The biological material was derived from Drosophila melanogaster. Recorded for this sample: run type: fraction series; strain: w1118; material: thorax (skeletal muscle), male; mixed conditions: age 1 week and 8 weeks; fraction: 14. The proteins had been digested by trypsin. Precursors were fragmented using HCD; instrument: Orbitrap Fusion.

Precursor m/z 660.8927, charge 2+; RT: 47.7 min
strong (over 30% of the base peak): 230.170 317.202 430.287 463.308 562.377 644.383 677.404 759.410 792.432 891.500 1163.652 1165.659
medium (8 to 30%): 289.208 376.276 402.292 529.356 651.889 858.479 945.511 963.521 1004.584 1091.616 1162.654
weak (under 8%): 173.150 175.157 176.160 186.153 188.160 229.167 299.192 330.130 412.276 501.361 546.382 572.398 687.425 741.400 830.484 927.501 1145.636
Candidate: [+229.1629]-SIVDDVSK[+229.1629]
Probability correct: 99%
Modifications: a TMT 6/10/11-plex tag on the N-terminus and a TMT 6/10/11-plex tag on K8
Molecular formula: C52[13C]8H103N11[15N]2O19
Precursor mass error: +0.5 ppm
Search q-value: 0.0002
Observed mass: 1319.771 Da
Order not shown by the fragments: none
Matched peaks:
intact tag 230.170
a1 289.208
b1 317.202
int. VDD 330.130
y1 376.276
a2 402.292
b2-H2O 412.276
b2 430.287
y2 463.308
a3 501.361
b3 529.356
y3 562.377
b4 644.383
prec-H2O^2 651.889
y4 677.404
b5-H2O 741.400
b5 759.410
y5 792.432
a6 830.484
b6 858.479
y6 891.500
b7-H2O 927.501
b7 945.511
y7 1004.584